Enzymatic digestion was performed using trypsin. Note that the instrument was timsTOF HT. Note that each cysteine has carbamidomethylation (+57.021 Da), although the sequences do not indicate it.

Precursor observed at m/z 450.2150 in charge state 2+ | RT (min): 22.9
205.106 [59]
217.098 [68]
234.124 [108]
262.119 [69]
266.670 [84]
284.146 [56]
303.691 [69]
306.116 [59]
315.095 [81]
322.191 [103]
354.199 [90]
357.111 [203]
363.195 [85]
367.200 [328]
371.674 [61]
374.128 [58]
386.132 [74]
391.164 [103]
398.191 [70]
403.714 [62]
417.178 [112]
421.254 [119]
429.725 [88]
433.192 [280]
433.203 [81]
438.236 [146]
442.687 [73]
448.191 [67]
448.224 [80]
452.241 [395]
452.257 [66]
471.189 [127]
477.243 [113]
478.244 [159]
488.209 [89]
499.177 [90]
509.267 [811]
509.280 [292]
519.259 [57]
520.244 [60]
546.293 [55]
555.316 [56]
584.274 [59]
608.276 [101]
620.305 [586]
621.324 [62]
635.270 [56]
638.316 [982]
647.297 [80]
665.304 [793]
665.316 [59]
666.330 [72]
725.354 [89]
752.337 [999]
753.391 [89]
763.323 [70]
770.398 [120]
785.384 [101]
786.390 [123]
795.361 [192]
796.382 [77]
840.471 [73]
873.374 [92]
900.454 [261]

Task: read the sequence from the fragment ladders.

Precursor (2+) at m/z 450.2150: neutral mass 898.415 Da.

y series (read from the C-terminus; start 19.018, water plus a proton):
y? 367.200: +348.182 = unidentified residues
y? 438.236: +71.036 = A
y? 509.267: +71.031 = A
y? 638.316: +129.049 = E
y? 785.384: +147.068 = F
Going from the last y ion to the whole peptide (MH+): 114.04 = N

b series, N-terminal residue first, counted from a proton (1.007):
b2 262.119: +261.112 = maybe F + N; order not shown
b3 391.164: +129.045 = E

What the steps support is NFEAA{348.182}; they leave the rest open.

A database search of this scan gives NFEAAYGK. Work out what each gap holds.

Gap 348.182 -> YGK (348.180)
The peptide's calculated mass is 898.418 Da.

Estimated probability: 99%
Fragment matches: 367.200 y3, 438.236 y4, 509.267 y5, 638.316 y6, 785.384 y7, 262.119 b2, 391.164 b3, 620.305 y6-H2O, 234.124 a2